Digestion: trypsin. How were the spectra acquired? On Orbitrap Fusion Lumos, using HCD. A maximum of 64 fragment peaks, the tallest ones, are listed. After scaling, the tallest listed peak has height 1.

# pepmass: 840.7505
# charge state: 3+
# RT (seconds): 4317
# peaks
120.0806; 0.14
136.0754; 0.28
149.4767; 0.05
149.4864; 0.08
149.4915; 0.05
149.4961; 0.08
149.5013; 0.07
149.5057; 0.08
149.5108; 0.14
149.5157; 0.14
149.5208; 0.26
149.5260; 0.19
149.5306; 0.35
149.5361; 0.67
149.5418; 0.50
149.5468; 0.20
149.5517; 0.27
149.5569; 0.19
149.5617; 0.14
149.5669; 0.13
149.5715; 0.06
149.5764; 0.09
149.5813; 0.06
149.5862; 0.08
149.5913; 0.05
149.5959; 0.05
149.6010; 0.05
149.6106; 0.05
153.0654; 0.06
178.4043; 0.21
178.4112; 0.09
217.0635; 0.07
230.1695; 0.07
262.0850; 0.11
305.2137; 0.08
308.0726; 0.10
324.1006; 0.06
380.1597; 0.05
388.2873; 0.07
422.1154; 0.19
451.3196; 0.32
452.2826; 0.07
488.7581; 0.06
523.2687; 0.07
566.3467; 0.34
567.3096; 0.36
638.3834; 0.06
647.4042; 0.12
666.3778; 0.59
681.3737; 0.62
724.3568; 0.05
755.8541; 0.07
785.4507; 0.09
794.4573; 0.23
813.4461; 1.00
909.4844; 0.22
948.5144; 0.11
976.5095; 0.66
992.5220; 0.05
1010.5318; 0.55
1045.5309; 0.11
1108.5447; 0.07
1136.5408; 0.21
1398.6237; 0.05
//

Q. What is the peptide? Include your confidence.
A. (tmtpro)-FDVFYC(cam)M(ox)NITDIDDK(tmtpro)
Probability: 99%

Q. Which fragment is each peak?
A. 120.08 immonium F, 136.08 immonium Y, 262.09 int M(ox)N, 305.21 whole tag, 308.07 int C(cam)M(ox), 324.10 int YC(cam), 422.12 int C(cam)M(ox)N, 451.32 y1, 452.28 b1, 566.35 y2, 567.31 b2, 638.38 a3, 666.38 b3, 681.37 y3, 785.45 a4, 794.46 y4, 813.45 b4, 909.48 y5, 948.51 a5, 976.51 b5, 992.52 y6-18, 1010.53 y6, 1108.54 a6, 1136.54 b6